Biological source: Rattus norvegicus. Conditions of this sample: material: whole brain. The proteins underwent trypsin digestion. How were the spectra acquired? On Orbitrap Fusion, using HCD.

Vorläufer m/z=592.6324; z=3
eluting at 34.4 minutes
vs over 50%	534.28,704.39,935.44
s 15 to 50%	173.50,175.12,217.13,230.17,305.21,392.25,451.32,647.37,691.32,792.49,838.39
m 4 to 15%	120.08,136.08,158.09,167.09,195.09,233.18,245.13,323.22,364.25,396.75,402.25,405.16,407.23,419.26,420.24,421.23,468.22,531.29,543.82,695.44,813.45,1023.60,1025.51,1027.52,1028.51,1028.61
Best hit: (tmtpro)-NDLGHPFC(cam)ENLR
Match confidence: confident, 99%
Also possible: none
Formula: C70[13C]7H119N21[15N]2O23S | Error: +0.5 ppm | Cleavages seen: 10 of 11 | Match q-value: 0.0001 | Protein match: Glycogen debranching enzyme (Agl, A6HVA9) | Position in protein: 950-961 | Protein's organism: Rattus norvegicus | Measured neutral mass: 1774.875 Da | Order not shown by the fragments: N10-L11
Peak annotations: immonium F at 120.08, y1-NH3 at 158.09, internal-GH-CO at 167.09, y1 at 175.12, internal-GH at 195.09, internal-PF-CO at 217.13, internal-PF at 245.13, intact tag at 305.21, y3 at 402.25, internal-PFC(cam) at 405.16, b1 at 419.26, b5(2+) at 421.23, y7(2+) at 468.22, y4 at 531.29, b2 at 534.28, b3 at 647.37, y5 at 691.32, b4 at 704.39, y6 at 838.39, y7 at 935.44